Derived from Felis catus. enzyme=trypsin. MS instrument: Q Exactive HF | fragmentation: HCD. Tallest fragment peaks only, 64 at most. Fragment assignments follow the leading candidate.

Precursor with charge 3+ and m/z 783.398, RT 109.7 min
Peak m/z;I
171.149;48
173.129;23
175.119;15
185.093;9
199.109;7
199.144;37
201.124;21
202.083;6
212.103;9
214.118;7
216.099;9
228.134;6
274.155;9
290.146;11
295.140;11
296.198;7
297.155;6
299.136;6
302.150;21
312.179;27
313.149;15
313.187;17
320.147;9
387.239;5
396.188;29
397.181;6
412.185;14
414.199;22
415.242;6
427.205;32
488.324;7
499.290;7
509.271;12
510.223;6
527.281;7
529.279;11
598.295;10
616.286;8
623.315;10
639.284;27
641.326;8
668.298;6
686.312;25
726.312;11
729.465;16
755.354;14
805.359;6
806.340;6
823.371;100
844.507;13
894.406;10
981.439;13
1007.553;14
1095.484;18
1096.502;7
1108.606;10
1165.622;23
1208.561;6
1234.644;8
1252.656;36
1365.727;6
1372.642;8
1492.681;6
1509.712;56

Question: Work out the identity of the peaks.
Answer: 312.179: y2 +RH | 427.205: y3 +D | 639.284: y5 +PD | 320.147: y5 2+ | 726.312: y6 +S | 823.371: y7 +P | 412.185: y7 2+ | 894.406: y8 +A | 981.439: y9 +S | 1095.484: y10 +N | 1208.561: y11 +L | 1509.712: y14 +PGF | 755.354: y14 2+ | 199.144: b2 +VV | 313.187: b3 +N | 805.359: y7-H2O | 806.340: y7-NH3 | 1492.681: y14-NH3 | 171.149: a2 | 185.093: internal PS | 199.109: internal PT | 202.083: internal NS | 212.103: internal NP | 214.118: internal VN | 216.099: internal TN | 228.134: internal LN | 295.140: internal NPT-H2O | 302.150: internal PGF | 313.149: internal NPT | 414.199: internal PTNT | 527.281: internal PTNTI | 529.279: internal PGFLN | 668.298: internal PSPDDR

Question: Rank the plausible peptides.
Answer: VVNPTNTIPGFLNSAPSPDDRH 0.99
Likely interfering peptide: LSISGTYDLQTVLR, charge 2, m/z 783.43; its peaks: 175.119: y1 | 201.124: b2 | 729.465: y6 | 1007.553: y8 | 1108.606: y9 | 1165.622: y10 | 1252.656: y11